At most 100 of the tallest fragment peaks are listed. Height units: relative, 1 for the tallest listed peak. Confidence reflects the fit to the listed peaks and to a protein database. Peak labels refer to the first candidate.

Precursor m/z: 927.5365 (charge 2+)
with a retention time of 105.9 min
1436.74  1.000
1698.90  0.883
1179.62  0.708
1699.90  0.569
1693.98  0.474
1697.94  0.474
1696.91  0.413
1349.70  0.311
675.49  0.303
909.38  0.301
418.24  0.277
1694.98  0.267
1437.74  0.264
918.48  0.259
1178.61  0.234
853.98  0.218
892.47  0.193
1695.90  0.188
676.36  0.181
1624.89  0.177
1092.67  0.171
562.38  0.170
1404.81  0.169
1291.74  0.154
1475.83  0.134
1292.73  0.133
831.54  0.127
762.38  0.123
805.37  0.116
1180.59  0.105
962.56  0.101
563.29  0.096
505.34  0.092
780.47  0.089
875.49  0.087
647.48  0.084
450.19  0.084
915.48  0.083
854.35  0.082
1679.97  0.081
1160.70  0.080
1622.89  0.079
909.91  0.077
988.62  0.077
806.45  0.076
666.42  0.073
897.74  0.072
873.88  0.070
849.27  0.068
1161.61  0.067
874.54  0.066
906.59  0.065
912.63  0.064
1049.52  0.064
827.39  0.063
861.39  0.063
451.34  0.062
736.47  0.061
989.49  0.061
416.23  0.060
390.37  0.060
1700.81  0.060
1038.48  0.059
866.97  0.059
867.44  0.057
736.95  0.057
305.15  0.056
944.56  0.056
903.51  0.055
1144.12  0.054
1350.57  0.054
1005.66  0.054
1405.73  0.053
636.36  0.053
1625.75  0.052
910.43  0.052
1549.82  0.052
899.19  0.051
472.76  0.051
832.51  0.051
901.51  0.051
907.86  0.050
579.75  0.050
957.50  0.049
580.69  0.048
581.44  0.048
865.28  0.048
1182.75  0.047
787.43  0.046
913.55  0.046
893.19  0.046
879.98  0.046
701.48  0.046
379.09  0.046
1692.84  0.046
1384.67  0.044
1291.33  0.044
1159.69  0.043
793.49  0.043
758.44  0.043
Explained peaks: y3 (379.09) | y4 (450.19) | y5 (563.29) | y6 (676.36) | y7 (805.37) | y8 (892.47) | y9 (1005.66) | y10 (1092.67) | y11 (1179.62) | y12 (1292.73) | y13 (1349.70) | y14 (1436.74) | b1 (418.24) | b2 (505.34) | b3 (562.38) | b5 (762.38) | b7 (962.56) | b8 (1049.52) | b9 (1178.61) | b10 (1291.74) | b11 (1404.81) | b12 (1475.83) | b13 (1622.89) | b14 (1679.97) | y7-H2O (787.43) | y8-H2O (874.54) | y8-NH3 (875.49) | y9-NH3 (988.62) | b6-H2O (831.54) | b7-H2O (944.56) | b9-H2O (1160.70) | a1 (390.37) | b4 or y13++ (675.49) | parent-H2O++ (918.48) | y7 13C (806.45) | b6-H2O 13C (832.51) | y9-NH3 13C (989.49) | y11 13C (1180.59) | y13 13C (1350.57) | b11 13C (1405.73) | y14 13C (1437.74)
Top candidate: [TMTpro]-LSGISSLSELLAFGR
Assignment confidence: 99%
Alternative assignments: n/a
Molecular formula: C77[13C]7H141N19[15N]2O25
Precursor error: +0.1 ppm
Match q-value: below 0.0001
Protein match: HTH tetR-type domain-containing protein (KY5_5530, A0A291QG61)
Taxon: Streptomyces formicae
Residues the ladder does not order: none

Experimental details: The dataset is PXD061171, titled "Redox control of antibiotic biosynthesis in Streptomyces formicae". Material from Streptomyces formicae was analysed. Sample details: material: whole-cell biomass; medium: SFM agar; time: 5 days growth. The proteins underwent trypsin digestion. Fragmentation: CID; instrument: Orbitrap Eclipse. Expect fragment mass errors of up to 0.5 m/z.